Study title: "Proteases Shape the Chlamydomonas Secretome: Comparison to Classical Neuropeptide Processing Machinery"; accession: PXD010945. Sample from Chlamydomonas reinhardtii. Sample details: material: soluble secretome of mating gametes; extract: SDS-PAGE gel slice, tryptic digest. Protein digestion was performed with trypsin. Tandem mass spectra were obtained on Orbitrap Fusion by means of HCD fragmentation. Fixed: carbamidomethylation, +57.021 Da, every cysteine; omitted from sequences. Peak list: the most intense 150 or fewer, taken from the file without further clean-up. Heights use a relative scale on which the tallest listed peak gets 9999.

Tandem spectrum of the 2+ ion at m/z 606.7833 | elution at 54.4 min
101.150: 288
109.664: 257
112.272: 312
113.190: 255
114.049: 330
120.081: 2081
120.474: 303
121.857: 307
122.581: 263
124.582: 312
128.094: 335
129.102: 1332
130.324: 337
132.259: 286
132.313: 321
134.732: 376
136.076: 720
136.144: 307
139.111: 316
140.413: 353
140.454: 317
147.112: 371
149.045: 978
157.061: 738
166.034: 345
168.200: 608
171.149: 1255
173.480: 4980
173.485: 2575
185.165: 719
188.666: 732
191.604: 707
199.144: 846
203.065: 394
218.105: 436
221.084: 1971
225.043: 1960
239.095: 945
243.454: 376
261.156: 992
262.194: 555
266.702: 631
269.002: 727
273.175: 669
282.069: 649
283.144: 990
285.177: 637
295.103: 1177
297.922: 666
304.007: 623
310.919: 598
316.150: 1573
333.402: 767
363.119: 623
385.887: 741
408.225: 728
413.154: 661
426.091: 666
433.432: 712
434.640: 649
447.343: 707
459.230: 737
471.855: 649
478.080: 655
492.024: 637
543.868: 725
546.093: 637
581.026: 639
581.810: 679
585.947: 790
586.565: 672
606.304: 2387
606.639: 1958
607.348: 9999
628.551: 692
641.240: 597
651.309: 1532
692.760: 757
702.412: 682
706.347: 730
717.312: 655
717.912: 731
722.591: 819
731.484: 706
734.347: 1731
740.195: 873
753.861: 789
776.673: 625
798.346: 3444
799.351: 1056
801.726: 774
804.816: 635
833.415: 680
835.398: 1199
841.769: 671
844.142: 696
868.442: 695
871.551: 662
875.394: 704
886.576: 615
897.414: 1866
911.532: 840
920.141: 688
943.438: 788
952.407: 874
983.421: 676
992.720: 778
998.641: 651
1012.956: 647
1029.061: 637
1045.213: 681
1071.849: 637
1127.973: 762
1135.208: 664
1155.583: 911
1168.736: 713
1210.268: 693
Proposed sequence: SDLVM(+15.99)NEFNK
How sure: very high, 99%
Formula: C51H81N13O19S; Error: +2.3 ppm; Explained intensity: 18%; Bond coverage: 7 of 9; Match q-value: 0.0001; Source protein: Uncharacterized protein (CHLRE_01g004000v5, A0A2K3E4X3); Observed mass: 1211.552 Da
Peak identities: 120.081 = immonium F, 129.102 = y1-H2O, 147.112 = y1, 203.065 = b2, 261.156 = y2, 316.150 = b3, 408.225 = y3, 651.309 = y5, 734.347 = y6-CH4SO, 798.346 = y6, 799.351 = y6 13C, 833.415 = y7-CH4SO, 897.414 = y7, 952.407 = b8